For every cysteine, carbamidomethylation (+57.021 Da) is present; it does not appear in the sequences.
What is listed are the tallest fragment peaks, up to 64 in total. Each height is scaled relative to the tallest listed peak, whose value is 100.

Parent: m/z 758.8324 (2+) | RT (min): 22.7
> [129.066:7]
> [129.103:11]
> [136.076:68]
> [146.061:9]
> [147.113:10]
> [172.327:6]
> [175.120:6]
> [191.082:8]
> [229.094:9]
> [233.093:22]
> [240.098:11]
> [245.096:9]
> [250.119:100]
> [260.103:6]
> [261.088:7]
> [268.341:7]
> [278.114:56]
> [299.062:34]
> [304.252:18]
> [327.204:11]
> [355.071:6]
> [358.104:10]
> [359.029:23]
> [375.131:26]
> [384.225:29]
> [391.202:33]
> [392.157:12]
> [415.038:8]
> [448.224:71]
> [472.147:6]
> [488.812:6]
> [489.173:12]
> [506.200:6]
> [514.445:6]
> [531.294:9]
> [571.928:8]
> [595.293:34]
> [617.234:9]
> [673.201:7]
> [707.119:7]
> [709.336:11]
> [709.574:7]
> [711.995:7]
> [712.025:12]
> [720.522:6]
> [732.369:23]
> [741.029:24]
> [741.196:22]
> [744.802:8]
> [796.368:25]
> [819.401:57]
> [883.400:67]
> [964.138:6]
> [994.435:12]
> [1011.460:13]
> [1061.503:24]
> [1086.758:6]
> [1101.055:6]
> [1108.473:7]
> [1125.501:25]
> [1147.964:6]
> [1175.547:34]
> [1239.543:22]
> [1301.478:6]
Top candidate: NYNNQSSNFGPM(+15.99)K
How sure: confident
PTMs: oxidation on M12
Formula: C63H93N19O23S
Monoisotopic mass: 1515.6412 Da
Stretches of unproven order: N1-Y2, P11-M12
Interpreted peaks: 147.113 = y1, 391.202 = y3, 448.224 = y4, 595.293 = y5, 709.336 = y6, 796.368 = y7, 883.400 = y8, 1011.460 = y9, 1125.501 = y10, 1239.543 = y11, 278.114 = b2, 392.157 = b3, 506.200 = b4, 129.103 = y1-H2O, 327.204 = y3-CH4SO, 384.225 = y4-CH4SO, 531.294 = y5-CH4SO, 732.369 = y7-CH4SO, 819.401 = y8-CH4SO, 994.435 = y9-NH3, 1061.503 = y10-CH4SO, 1108.473 = y10-NH3, 1175.547 = y11-CH4SO, 260.103 = b2-H2O, 261.088 = b2-NH3, 375.131 = b3-NH3, 489.173 = b4-NH3, 617.234 = b5-NH3, 250.119 = a2, 229.094 = int. NN, 245.096 = int. PM(+15.99), 136.076 = imm. Y

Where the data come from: Derived from Homo sapiens. Conditions of this sample: strain: HEK293; material: cells; fraction: 14. Acquired with HCD fragmentation.